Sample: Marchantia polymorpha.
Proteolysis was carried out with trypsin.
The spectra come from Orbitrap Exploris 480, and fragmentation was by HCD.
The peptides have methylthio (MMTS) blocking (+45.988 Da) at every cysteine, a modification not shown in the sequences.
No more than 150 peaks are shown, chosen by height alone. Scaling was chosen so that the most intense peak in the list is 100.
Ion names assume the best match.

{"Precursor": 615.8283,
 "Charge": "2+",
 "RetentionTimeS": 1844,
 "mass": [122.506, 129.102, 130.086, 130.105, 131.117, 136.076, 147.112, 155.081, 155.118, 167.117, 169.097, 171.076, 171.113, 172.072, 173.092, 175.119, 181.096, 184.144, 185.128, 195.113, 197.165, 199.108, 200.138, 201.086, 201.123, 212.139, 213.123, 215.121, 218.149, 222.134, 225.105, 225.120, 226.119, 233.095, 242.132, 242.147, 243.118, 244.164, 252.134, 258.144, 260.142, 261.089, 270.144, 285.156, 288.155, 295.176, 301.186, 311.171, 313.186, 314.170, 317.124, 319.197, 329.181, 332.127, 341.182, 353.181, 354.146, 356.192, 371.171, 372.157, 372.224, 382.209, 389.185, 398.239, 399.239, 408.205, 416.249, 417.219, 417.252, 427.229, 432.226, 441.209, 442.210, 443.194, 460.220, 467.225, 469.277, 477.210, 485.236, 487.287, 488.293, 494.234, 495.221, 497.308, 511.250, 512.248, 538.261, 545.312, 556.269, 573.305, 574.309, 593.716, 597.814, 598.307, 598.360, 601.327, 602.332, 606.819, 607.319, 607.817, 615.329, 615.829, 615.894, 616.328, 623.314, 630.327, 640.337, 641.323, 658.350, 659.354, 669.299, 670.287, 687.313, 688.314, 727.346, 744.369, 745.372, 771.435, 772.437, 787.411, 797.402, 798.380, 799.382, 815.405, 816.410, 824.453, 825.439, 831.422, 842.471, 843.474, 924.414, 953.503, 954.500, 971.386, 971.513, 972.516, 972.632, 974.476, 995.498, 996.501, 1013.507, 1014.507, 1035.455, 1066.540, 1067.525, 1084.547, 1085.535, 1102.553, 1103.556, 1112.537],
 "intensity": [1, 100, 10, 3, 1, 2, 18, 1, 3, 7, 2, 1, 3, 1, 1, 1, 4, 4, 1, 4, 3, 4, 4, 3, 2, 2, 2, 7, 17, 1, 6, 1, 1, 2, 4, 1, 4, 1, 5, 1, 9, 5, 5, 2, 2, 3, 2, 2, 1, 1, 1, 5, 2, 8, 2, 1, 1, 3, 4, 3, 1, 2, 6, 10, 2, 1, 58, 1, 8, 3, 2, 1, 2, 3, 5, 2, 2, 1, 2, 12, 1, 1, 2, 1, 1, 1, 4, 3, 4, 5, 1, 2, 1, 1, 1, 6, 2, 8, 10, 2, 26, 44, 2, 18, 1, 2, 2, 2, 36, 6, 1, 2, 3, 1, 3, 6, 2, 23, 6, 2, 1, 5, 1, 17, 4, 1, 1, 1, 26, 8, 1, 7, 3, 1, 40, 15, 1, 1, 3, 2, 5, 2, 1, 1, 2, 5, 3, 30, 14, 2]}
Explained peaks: y1 at 147.11; y2 at 218.15; y3 at 319.20; y4 at 416.25; y5 at 487.29; y6 at 601.33; y7 at 658.35; y8 at 771.44; y9 at 842.47; y10 at 971.51; y11 at 1102.55; b2 at 260.14; b3 at 389.19; b4 at 460.22; b5 at 573.31; b6 at 630.33; b7 at 744.37; b8 at 815.41; b8^2 at 408.21; b10 at 1013.51; b11 at 1084.55; y1-18 at 129.10; y1-17 at 130.09; y2-18 at 200.14; y2-17 at 201.12; y3-18 at 301.19; y4-18 at 398.24; y5-18 at 469.28; y7-18 at 640.34; y7-17 at 641.32; y9-18 at 824.45; y9-17 at 825.44; y10-18 at 953.50; y11-17 at 1085.54; b2-18 at 242.13; b2-17 at 243.12; b3-18 at 371.17; b3-17 at 372.16; b4-18 at 442.21; b4-17 at 443.19; b7-17 at 727.35; b8-18 at 797.40; b8-17 at 798.38; b10-18 at 995.50; b11-18 at 1066.54; b11-17 at 1067.53; a4 at 432.23; a5 at 545.31; a6 at 602.33; a8 at 787.41; parent-18^2 at 606.82; parent-17^2 at 607.32; parent^2 at 615.83; internal TA-18 at 155.08; internal AP at 169.10; internal LG at 171.11; internal GN at 172.07; internal TA at 173.09; internal PT-18 at 181.10; internal AL at 185.13; internal PT at 199.11; internal EA at 201.09; internal ME-28 at 233.10; internal ALG at 242.15; internal APT-18 at 252.13; internal ME at 261.09; internal APT at 270.14; internal LGN at 285.16; internal EAL at 314.17; internal MEA at 332.13; internal APTA at 341.18; internal ALGN at 356.19; y1-18 iso1 at 130.11; y4-18 iso1 at 399.24; y4 iso1 at 417.25; y5 iso1 at 488.29; b5 iso1 at 574.31; parent-17^2 iso1 at 607.82; parent^2 iso1 at 616.33; y7 iso1 at 659.35; b7 iso1 at 745.37; y8 iso1 at 772.44; b8-17 iso1 at 799.38; b8 iso1 at 816.41; y9 iso1 at 843.47; y10-18 iso1 at 954.50; y10 iso1 at 972.52; b10-18 iso1 at 996.50; b10 iso1 at 1014.51; y11 iso1 at 1103.56
Likeliest peptide: KMEALGNAPTAK
Probability: 99%
Also possible: nothing close
Modifications: none | Molecular formula: C52H91N15O17S | Theoretical neutral mass: 1229.6438 Da | Intensity explained: 83% | Backbone bonds with an ion: 11 of 11